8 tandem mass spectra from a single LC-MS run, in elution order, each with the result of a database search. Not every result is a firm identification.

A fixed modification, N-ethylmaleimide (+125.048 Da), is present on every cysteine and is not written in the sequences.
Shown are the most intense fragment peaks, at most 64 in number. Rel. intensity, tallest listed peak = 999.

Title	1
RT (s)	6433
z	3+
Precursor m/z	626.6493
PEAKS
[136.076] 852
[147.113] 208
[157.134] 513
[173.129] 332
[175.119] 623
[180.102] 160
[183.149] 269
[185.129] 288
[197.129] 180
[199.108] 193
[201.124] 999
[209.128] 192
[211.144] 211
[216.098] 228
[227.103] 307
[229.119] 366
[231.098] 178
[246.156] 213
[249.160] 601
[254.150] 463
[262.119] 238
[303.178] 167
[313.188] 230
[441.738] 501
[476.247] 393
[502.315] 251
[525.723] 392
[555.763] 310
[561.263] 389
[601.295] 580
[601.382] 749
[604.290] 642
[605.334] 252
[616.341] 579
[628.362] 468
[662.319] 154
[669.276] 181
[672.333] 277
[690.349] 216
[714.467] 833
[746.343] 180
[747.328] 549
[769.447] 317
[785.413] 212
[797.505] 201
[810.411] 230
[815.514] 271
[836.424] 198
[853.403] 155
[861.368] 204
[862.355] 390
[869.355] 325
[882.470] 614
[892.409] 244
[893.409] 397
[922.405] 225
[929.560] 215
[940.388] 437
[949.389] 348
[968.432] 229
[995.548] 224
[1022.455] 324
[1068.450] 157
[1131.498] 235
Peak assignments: 175.12: y1, 303.18: y2, 561.26: y4, 747.33: y6, 862.36: y7, 949.39: y8, 502.32: b4, 601.38: b5, 714.47: b6, 815.51: b7, 929.56: b8, 797.51: b7-18
Best hit: FRVVVLTNSDGEEQ(+0.98)QR [fairly confident, 85%]; alternatively FRVVVLTNSDGEEQQ(+0.98)R [doubtful, 10%]

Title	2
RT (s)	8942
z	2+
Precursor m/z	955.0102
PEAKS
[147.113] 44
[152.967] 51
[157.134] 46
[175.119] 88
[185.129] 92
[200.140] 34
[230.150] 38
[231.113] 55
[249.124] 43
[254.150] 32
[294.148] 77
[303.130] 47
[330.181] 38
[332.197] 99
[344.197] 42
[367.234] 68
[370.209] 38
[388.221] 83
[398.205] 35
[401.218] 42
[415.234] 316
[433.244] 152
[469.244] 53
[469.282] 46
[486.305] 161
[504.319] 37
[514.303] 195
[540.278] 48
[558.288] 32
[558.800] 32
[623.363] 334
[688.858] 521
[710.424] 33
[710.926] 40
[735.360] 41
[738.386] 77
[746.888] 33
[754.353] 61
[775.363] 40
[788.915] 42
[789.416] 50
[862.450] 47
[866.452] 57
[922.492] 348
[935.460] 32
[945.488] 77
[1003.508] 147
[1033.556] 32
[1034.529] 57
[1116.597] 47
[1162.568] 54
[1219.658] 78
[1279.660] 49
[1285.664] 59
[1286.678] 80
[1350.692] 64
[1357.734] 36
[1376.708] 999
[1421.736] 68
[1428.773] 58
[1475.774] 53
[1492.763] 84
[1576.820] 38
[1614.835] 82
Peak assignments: 175.12: y1, 486.31: y4, 623.36: y5, 738.39: y6, 866.45: y7, 1003.51: y8, 1116.60: y9, 558.80: y9(2+), 1279.66: y10, 1376.71: y11, 688.86: y11(2+), 1475.77: y12, 1576.82: y13, 788.92: y13(2+), 862.45: y14(2+), 185.13: b2, 332.20: b3, 433.24: b4, 1285.66: b11, 469.28: y4-17, 415.23: b4-18, 514.30: b5-18, 157.13: a2, 231.11: int. FT-18, 249.12: int. FT, 754.35: int. PYLHQD, 789.42: y13(2+) 13C, 1286.68: b11 13C
Best hit: ALFTVPYLHQDHPTLR selected as M+1 [confident, 99%]

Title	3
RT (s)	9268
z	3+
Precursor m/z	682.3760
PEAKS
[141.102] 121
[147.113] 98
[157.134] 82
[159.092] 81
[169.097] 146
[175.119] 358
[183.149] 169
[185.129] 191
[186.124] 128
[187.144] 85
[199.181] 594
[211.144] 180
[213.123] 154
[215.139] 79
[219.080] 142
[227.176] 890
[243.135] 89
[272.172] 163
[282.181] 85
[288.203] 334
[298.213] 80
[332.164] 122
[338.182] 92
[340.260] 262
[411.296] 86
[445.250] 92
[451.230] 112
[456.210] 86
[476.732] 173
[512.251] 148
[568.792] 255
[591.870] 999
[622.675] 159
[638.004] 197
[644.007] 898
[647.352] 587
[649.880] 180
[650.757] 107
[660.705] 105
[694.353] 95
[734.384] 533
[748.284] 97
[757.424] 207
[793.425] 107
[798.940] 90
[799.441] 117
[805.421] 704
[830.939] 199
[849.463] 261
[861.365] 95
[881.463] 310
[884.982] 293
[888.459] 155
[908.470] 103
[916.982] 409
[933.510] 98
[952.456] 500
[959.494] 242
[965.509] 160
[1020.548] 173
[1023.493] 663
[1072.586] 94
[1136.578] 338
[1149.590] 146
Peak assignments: 175.12: y1, 288.20: y2, 591.87: y10(2+), 757.42: y13(2+), 830.94: y14(2+), 881.46: y15(2+), 916.98: y16(2+), 965.51: y17(2+), 644.01: y17(3+), 211.14: b2, 282.18: b3, 861.37: b8, 798.94: y14-64(2+), 849.46: y15-64(2+), 884.98: y16-64(2+), 908.47: y16-17(2+), 933.51: y17-64(2+), 512.25: b5-18, 805.42: b15-17(2+), 183.15: a2, 799.44: y14-64(2+) 13C
Best hit: LPATM(+15.99)SEDLRLQAAIELR selected as M+2 [fairly confident, 85%]

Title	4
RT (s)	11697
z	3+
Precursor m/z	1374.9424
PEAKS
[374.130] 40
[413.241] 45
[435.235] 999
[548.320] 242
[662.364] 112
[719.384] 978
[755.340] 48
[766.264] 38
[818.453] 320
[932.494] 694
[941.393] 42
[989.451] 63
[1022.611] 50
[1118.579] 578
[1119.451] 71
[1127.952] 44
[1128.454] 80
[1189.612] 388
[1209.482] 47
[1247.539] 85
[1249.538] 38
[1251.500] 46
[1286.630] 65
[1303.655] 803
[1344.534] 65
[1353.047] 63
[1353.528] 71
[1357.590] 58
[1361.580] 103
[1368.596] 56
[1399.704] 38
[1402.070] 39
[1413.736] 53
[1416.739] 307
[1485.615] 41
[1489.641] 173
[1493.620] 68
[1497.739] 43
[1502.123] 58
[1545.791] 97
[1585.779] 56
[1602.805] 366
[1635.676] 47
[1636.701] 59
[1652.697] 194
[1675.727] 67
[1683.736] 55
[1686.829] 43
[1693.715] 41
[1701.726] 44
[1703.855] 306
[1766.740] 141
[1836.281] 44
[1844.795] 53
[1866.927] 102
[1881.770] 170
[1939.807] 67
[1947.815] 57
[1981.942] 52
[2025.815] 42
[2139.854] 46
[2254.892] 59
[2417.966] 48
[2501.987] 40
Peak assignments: 435.24: y3, 548.32: y4, 662.36: y5, 719.38: y6, 818.45: y7, 932.49: y8, 1118.58: y9, 1189.61: y10, 1303.66: y11, 1416.74: y12, 1545.79: y13, 1602.81: y14, 1703.86: y15, 1866.93: y16, 1981.94: y17, 1683.74: y29(2+), 1947.82: y33(2+), 413.24: b4, 755.34: b6, 989.45: b8, 1247.54: b10, 1361.58: b11, 1489.64: b12, 1652.70: b13, 1766.74: b14, 1881.77: b15, 941.39: b15(2+), 2025.82: b17, 2139.85: b18, 2254.89: b19, 1127.95: b19(2+), 2417.97: b20, 1209.48: b20(2+), 1353.05: b23(2+), 1502.12: b26(2+), 1701.73: b29(2+), 1286.63: y11-17, 1399.70: y12-17, 1585.78: y14-17, 1686.83: y15-17, 1635.68: b13-17, 2501.99: b21-17, 1251.50: b21-17(2+), 1493.62: b26-17(2+), 1368.60: parent-17(3+), 374.13: int. NDGS, 1128.45: b19(2+) 13C
Best hit: LLADCNPHEENQYNDGSNDYTGEINAWNVGNLPYR selected as M+2 [confident, 99%]

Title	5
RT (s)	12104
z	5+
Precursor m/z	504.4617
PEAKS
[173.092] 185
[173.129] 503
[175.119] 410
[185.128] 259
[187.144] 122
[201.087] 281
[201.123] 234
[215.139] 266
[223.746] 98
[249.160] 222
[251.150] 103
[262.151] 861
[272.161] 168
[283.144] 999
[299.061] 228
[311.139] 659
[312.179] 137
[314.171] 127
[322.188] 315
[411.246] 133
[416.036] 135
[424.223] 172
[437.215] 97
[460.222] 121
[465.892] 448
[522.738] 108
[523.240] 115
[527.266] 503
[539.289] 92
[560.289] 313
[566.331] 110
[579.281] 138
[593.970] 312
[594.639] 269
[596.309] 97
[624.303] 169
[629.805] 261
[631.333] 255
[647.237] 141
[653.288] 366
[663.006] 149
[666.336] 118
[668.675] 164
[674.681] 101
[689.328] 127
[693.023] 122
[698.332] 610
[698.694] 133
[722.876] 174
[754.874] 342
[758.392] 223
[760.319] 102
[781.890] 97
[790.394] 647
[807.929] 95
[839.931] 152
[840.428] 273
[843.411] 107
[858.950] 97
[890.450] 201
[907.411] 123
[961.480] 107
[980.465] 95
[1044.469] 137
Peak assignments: 175.12: y1, 312.18: y2, 411.25: y3, 631.33: y5, 907.41: y7, 1044.47: y8, 522.74: y8(2+), 579.28: y9(2+), 629.81: y10(2+), 698.33: y11(2+), 465.89: y11(3+), 754.87: y12(2+), 790.39: y13(2+), 527.27: y13(3+), 839.93: y14(2+), 560.29: y14(3+), 890.45: y15(2+), 593.97: y15(3+), 674.68: y17(3+), 311.14: b2, 424.22: b3, 624.30: b5, 843.41: y7-64, 980.47: y8-64, 666.34: y11-64(2+), 689.33: y11-18(2+), 722.88: y12-64(2+), 758.39: y13-64(2+), 807.93: y14-64(2+), 283.14: a2, 596.31: a5, 173.09: int. AE-28, 173.13: int. TV-28, 185.13: int. LA, 187.14: int. LT-28, 201.09: int. AE, 201.12: int. TV, 215.14: int. LT, 251.15: int. LH, 272.16: int. TVA, 314.17: int. LAE, 322.19: int. ALH, 523.24: y8(2+) 13C, 840.43: y14(2+) 13C
Best hit: FYLAELTVALHTLHEM(+15.99)GYVHR selected as M+2 [confident, 99%]

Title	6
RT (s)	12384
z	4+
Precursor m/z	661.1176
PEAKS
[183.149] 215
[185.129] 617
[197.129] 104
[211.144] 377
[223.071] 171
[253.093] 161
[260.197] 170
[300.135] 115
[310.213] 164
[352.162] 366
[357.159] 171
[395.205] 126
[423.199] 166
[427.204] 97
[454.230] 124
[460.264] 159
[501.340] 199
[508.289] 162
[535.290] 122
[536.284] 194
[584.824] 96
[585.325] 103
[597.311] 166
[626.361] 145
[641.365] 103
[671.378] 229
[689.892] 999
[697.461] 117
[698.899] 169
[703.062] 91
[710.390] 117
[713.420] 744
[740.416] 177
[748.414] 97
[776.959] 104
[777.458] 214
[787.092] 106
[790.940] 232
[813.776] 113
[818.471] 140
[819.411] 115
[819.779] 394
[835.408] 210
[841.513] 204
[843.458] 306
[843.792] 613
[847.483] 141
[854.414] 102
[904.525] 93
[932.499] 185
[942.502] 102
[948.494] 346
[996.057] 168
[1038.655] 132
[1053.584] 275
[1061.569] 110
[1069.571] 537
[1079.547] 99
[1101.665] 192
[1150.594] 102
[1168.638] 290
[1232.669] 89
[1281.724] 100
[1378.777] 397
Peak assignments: 260.20: y2, 501.34: y4, 713.42: y6, 841.51: y7, 1069.57: y8, 535.29: y8(2+), 1168.64: y9, 584.82: y9(2+), 1281.72: y10, 641.37: y10(2+), 1378.78: y11, 689.89: y11(2+), 460.26: y11(3+), 740.42: y12(2+), 790.94: y13(2+), 847.48: y14(2+), 1053.58: y17(2+), 748.41: y18(3+), 819.78: y20(3+), 843.46: y21(3+), 185.13: b2, 536.28: b5, 835.41: b7, 948.49: b8, 1061.57: b9, 996.06: y16-18(2+), 508.29: a5, 183.15: int. PL-28, 211.14: int. PL, 253.09: int. DH, 300.14: int. PW(+15.99), 310.21: int. PLV, 352.16: int. VDH, 357.16: int. CK, 423.20: int. AVDH, 454.23: int. PDQL, 585.33: y9(2+) 13C, 843.79: y21(3+) 13C
Best hit: LAVDHPW(+15.99)LLTTPLVCKPDQLIK [leaning, 70%]

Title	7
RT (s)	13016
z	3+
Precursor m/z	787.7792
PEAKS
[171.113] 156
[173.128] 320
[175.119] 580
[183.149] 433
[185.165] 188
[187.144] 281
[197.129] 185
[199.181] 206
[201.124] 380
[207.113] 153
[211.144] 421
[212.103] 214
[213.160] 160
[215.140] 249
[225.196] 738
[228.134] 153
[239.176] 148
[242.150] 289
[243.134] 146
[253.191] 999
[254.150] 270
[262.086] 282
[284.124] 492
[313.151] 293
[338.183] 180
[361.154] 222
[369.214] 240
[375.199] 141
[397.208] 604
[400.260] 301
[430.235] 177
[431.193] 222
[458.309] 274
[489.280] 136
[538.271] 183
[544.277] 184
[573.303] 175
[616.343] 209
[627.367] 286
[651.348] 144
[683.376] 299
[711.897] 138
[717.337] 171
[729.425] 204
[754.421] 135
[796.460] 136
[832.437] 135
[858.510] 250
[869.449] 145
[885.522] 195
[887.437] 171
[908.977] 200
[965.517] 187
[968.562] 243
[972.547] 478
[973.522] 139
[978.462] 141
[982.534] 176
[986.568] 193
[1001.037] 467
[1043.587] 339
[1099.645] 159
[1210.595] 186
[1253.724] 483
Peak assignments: 375.20: y3, 616.34: y5, 729.43: y6, 885.52: y8, 972.55: y9, 1043.59: y10, 1253.72: y12, 627.37: y12(2+), 253.19: b2, 400.26: b3, 683.38: b6, 796.46: b7, 225.20: a2, 284.12: int. PGE, 313.15: int. PNT, 369.21: int. PLAS, 397.21: int. PGEI, 431.19: int. FPGE
Best hit: (+26.02)-ILFPGEIPNTPLASGVLQLNNK [fairly confident, 90%]

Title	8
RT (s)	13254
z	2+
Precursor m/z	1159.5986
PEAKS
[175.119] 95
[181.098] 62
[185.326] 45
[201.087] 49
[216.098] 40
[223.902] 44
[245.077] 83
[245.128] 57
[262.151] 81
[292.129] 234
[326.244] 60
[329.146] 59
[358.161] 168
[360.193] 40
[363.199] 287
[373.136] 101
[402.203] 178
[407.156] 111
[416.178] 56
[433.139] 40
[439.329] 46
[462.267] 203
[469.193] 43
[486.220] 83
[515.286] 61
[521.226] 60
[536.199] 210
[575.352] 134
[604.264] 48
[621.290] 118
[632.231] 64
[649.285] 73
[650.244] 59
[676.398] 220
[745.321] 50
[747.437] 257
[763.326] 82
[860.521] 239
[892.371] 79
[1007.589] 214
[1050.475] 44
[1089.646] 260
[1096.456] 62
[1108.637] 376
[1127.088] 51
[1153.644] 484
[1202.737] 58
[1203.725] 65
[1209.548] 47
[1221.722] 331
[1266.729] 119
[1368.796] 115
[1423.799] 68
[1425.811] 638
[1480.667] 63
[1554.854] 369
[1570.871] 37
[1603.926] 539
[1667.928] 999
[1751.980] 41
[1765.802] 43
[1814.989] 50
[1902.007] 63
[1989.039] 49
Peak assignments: 175.12: y1, 262.15: y2, 363.20: y3, 462.27: y4, 575.35: y5, 676.40: y6, 747.44: y7, 860.52: y8, 1007.59: y9, 1108.64: y10, 1221.72: y11, 1368.80: y12, 1425.81: y13, 1554.85: y14, 1667.93: y15, 1814.99: y16, 1902.01: y17, 1989.04: y18, 201.09: b2, 329.15: b3, 416.18: b4, 650.24: b6, 763.33: b7, 892.37: b8, 1096.46: b10, 1209.55: b11, 632.23: b6-18, 745.32: b7-18, 1127.09: parent-64(2+), 216.10: int. QS
Best hit: AEQSSM(+15.99)LEGFLTFLATLVTSR selected as M+1 [fairly confident, 90%]

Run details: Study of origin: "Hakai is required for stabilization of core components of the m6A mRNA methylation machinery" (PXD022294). The sample was taken from Drosophila melanogaster. Sample conditions: strain: S2R+; material: cells; genotype: control knockdown (lacZ dsRNA). The digest was prepared with trypsin. The instrument in this experiment was Q Exactive Plus; ions were fragmented by HCD.